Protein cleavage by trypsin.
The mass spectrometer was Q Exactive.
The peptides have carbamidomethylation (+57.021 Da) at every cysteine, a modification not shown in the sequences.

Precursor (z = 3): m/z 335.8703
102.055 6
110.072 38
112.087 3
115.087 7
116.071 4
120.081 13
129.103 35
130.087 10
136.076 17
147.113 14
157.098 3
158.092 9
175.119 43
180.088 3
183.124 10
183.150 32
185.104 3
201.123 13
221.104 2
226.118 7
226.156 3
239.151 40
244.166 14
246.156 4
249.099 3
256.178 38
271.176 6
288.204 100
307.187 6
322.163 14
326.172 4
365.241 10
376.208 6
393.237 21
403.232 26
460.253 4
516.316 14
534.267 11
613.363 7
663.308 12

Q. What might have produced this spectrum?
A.
1) VRHPIDIR, 99%

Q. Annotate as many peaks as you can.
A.
imm. H: 110.072
imm. R-NH3: 112.087
b2-NH3++: 120.081
y1-NH3+: 158.092
y1+: 175.119
b2-NH3+: 239.151
b2+: 256.178
y2-NH3+: 271.176
y2+: 288.204
y5++: 307.187
int. PID: 326.172
a3+: 365.241
b3-NH3+: 376.208
b3+: 393.237
y3+: 403.232
y4+: 516.316
y5+: 613.363

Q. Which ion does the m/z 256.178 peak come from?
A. At m/z 256.178: b2+, corresponding to the first 2 residues (VR), charge 1+.

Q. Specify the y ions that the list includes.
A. y1, y2, y3, y4 and y5.

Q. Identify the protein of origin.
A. Phosphotransferase enzyme family domain-containing protein (NCU00513, Q7SE60), residues 5 to 12.